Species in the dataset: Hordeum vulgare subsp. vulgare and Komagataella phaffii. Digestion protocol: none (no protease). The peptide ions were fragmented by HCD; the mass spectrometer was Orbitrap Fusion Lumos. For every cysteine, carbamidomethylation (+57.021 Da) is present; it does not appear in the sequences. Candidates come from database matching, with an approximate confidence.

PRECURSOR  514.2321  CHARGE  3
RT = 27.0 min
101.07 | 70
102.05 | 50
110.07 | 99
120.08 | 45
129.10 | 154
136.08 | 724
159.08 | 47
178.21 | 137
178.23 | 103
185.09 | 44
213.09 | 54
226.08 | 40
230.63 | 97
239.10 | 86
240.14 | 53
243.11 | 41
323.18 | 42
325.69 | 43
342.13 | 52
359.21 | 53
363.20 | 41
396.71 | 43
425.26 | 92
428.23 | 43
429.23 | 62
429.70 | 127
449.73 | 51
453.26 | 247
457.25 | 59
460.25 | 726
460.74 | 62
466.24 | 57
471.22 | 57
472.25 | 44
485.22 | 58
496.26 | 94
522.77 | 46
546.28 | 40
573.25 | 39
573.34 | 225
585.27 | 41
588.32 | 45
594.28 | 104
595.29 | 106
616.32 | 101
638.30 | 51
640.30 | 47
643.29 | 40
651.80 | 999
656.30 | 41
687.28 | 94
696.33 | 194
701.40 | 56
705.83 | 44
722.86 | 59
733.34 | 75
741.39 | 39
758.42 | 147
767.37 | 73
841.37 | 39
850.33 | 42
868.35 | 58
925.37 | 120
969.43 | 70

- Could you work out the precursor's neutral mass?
  1539.674 Da, i.e. (m/z − 1.00728) × 3.

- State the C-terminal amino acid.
  G, that is, glycine.

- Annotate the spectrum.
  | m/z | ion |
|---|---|
| 239.10 | y_2 |
| 868.35 | y_8 |
| 925.37 | y_9 |
| 453.26 | b_5 |
| 616.32 | b_6 |
| 472.25 | b_10²⁺ |
| 594.28 | b_12²⁺ |
| 651.80 | b_13²⁺ |
| 733.34 | b_14²⁺ |
| 850.33 | y_8-H2O |
| 643.29 | b_13-NH3²⁺ |
| 425.26 | a_5 |
| 588.32 | a_6 |
| 240.14 | int(APA) |
| 102.05 | immonium E |
| 136.08 | immonium Y |

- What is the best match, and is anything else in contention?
  GRAPAYGGGREDDYG
Assignment confidence: confident, 99%
Could also be: none

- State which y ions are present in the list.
  y2, y8 and y9.